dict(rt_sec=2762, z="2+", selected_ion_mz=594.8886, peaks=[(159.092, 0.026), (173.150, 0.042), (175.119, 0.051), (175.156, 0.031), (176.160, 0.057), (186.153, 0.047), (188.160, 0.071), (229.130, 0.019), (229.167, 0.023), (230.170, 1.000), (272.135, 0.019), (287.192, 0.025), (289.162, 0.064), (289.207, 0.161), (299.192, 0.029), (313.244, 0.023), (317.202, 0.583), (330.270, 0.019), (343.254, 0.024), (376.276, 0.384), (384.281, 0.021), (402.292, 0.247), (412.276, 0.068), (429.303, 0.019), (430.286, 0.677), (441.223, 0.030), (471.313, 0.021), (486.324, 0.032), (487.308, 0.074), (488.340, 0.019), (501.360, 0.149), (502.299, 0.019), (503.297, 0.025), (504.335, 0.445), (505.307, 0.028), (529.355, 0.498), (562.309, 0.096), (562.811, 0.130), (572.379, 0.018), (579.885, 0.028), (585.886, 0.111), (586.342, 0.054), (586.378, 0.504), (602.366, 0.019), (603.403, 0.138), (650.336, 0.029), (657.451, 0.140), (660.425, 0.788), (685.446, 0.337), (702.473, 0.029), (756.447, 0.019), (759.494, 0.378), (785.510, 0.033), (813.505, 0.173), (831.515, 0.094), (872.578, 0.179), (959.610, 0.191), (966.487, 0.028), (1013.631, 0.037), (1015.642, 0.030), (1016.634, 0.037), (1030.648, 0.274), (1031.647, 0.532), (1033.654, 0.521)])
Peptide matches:
  [TMT6plex]-SLVGVQK[TMT6plex] | 99%
Formula: C48[13C]8H99N11[15N]2O14
Share of listed intensity explained: 71%
Cleavages seen: 6 of 6
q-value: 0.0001
From protein: Cofilin/actin-depolymerizing factor homolog (tsr, P45594)
Precursor neutral mass: 1187.763 Da
Peak identities: 376.28 is y1 +K[TMT6plex] | 504.34 is y2 +Q | 603.40 is y3 +V | 660.43 is y4 +G | 759.49 is y5 +V | 872.58 is y6 +L | 317.20 is b1 +[TMT6plex]-S | 430.29 is b2 +L | 529.36 is b3 +V | 586.38 is b4 +G | 685.45 is b5 +V | 813.51 is b6 +Q | 486.32 is y2-H2O | 487.31 is y2-NH3 | 412.28 is b2-H2O | 289.21 is a1 | 402.29 is a2 | 501.36 is a3 | 657.45 is a5 | 785.51 is a6 | 585.89 is precursor-H2O^2 | 230.17 is cleaved tag

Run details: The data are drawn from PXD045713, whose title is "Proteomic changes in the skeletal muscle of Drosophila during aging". organism=Drosophila melanogaster. The digesting enzyme was trypsin. MS/MS on Orbitrap Fusion, fragmentation by HCD.